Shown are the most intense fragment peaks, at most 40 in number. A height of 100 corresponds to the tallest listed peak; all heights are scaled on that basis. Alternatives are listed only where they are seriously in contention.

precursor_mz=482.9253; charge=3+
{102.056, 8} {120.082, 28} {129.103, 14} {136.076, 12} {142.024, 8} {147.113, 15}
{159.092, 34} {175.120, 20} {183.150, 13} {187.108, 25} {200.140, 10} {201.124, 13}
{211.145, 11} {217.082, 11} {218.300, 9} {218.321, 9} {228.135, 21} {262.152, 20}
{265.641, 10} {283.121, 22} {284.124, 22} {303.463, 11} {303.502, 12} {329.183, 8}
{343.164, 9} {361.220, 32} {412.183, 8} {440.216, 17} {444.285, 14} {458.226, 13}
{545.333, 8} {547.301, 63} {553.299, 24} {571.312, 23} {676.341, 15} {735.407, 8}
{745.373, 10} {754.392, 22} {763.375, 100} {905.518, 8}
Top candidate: ETLNLISEWVSR, 99%
Calculated monoisotopic mass: 1445.7514 Da; Precursor error: +1.8 ppm; Cleavages seen: 8 of 11; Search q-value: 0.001; Order not fixed by the main ion series: E1-N4
Annotation: y6 = 763.375, y4 = 547.301, immonium W = 159.092, y3 = 361.220, internal VS = 187.108, b5-H2O = 553.299, b5 = 571.312, internal LN = 228.135, y2 = 262.152, y1 = 175.120, b4-H2O = 440.216, y5 = 676.341, internal IS = 201.124, b4 = 458.226, internal SE = 217.082, internal LN-CO = 200.140, y4-NH3++ = 265.641, a1 = 102.056, internal TLN = 329.183

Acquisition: Sampled organism(s): Drosophila melanogaster. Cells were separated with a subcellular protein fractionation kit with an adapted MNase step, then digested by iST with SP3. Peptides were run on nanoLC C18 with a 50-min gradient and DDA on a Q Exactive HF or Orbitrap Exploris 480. Experimental condition: material: cultured cells; medium: Schneider's Drosophila medium; time: 48 h. Protein cleavage by trypsin. Instrument = Q Exactive HF; fragmentation = HCD.